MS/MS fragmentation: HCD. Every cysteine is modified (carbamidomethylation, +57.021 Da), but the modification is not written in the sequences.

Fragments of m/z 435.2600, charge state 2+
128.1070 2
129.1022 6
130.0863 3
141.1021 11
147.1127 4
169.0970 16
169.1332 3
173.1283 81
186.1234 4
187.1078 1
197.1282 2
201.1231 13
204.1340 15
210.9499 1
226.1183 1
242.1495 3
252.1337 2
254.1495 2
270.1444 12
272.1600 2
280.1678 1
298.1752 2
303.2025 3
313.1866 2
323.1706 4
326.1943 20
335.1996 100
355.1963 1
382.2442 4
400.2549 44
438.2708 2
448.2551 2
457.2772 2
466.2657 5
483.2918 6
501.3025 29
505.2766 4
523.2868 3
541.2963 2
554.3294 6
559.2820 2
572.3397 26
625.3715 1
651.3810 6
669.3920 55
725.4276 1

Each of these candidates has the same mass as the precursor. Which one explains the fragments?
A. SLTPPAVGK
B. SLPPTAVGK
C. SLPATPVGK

C = SLPATPVGK.

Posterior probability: 99%
Fragment ions: y7++ (335.1996), a2 (173.1283), y7 (669.3920), y4 (400.2549), y5 (501.3025), y6 (572.3397), y7-H2O++ (326.1943), PA internal (169.0970), y2 (204.1340), b2 (201.1231), PAT internal (270.1444), PA-CO internal (141.1021), y6-H2O (554.3294), y7-H2O (651.3810), y1-H2O (129.1022), y5-H2O (483.2918), PATPV internal (466.2657), y1 (147.1127), y2-H2O (186.1234), y4-H2O (382.2442), PV-CO internal (169.1332), y3 (303.2025), PATPVG internal (523.2868), y5-H2O++ (242.1495), y1-NH3 (130.0863), b3 (298.1752), PV internal (197.1282), PAT-H2O internal (252.1337), PVG internal (254.1495), TPVG internal (355.1963), b3-H2O (280.1678), y2-NH3 (187.1078)